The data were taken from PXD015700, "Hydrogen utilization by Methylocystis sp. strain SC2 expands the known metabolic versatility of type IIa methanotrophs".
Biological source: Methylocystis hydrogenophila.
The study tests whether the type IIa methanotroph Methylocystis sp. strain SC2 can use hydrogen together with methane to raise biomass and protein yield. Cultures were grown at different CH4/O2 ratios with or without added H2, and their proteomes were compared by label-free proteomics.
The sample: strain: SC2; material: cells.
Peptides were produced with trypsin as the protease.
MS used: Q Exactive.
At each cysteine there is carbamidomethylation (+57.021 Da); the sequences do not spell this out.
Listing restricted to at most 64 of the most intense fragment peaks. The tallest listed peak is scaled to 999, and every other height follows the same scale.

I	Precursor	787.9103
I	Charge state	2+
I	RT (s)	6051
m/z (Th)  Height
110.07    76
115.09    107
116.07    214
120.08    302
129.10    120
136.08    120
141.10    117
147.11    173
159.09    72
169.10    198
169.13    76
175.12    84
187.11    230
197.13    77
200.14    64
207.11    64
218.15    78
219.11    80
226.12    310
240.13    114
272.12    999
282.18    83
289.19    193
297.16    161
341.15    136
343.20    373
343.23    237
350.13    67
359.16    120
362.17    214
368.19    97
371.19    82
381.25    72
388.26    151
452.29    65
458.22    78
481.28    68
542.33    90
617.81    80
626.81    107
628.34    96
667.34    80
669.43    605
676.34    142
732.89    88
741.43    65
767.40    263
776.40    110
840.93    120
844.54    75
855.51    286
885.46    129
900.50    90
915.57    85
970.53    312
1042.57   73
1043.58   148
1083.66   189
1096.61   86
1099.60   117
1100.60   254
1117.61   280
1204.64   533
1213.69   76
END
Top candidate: VGDVSFDWPALVAAK
Match confidence: 99%
PTMs: none; Explained intensity: 55%; Neutral mass: 1573.806 Da
Ions assigned:
m/z 120.08: immonium F
m/z 129.10: a2
m/z 141.10: PA-CO internal
m/z 147.11: y1
m/z 159.09: immonium W
m/z 169.10: PA internal
m/z 187.11: VS internal
m/z 200.14: y2-H2O
m/z 218.15: y2
m/z 272.12: b3
m/z 282.18: PAL internal
m/z 289.19: y3
m/z 343.20: a4
m/z 350.13: SFD internal
m/z 359.16: GDVS internal
m/z 371.19: b4
m/z 381.25: PALV internal
m/z 388.26: y4
m/z 452.29: PALVA internal
m/z 458.22: b5
m/z 669.43: y7
m/z 855.51: y8
m/z 970.53: y9
m/z 1099.60: y10-H2O
m/z 1117.61: y10
m/z 1204.64: y11